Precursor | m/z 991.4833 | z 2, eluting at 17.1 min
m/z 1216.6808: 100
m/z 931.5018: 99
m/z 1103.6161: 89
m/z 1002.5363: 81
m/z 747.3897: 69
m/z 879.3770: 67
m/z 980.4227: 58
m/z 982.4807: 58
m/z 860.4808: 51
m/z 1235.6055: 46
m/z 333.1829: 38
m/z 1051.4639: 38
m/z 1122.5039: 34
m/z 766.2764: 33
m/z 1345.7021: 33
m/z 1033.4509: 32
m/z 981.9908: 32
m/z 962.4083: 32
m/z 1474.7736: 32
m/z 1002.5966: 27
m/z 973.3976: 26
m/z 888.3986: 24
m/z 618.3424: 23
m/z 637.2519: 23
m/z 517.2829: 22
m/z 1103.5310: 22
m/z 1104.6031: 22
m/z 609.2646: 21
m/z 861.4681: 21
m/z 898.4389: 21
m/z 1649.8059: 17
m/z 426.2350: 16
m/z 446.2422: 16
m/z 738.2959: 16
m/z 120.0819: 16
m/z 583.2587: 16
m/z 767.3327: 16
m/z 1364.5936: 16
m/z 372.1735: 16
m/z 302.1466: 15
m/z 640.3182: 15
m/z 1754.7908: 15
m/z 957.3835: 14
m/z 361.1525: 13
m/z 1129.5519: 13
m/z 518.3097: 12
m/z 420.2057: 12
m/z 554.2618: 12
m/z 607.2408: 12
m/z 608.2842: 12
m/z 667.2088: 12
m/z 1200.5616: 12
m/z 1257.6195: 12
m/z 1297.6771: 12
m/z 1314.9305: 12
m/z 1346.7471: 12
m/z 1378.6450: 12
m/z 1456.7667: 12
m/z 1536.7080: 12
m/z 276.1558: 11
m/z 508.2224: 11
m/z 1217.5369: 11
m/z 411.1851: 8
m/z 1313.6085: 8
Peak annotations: 276.16 y2 +EK; 333.18 y3 +G; 618.34 y6 +TAL; 747.39 y7 +E; 860.48 y8 +I; 931.50 y9 +A; 1002.54 y10 +A; 1103.62 y11 +T; 1216.68 y12 +L; 1345.70 y13 +E; 1474.77 y14 +E; 1754.79 y16 +C[Trioxidation]E; 637.25 b5; 879.38 b7 +EL; 980.42 b8 +T; 1051.46 b9 +A; 1122.50 b10 +A; 1235.61 b11 +I; 1536.71 b14 +ETA; 1649.81 b15 +L; 1456.77 y14-H2O; 361.15 b3-H2O; 962.41 b8-H2O; 1033.45 b9-H2O; 982.48 parent-H2O++
Rank 1: VKC[Trioxidation]EEELTAAIETALGEK
Match probability: 0.90
Next best: none
Mods: trioxidation on C3
Theoretical neutral mass: 1980.9562 Da
Intensity explained: 63%
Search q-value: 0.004
Observed mass: 1980.952 Da

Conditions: The sample: organism: Hordeum vulgare; strain: Golden Promise; material: embryo; extract: phosphopeptide enrichment (HAMMOC, titania). Enzyme used for proteolysis: trypsin. Analysis was carried out on TripleTOF 5600.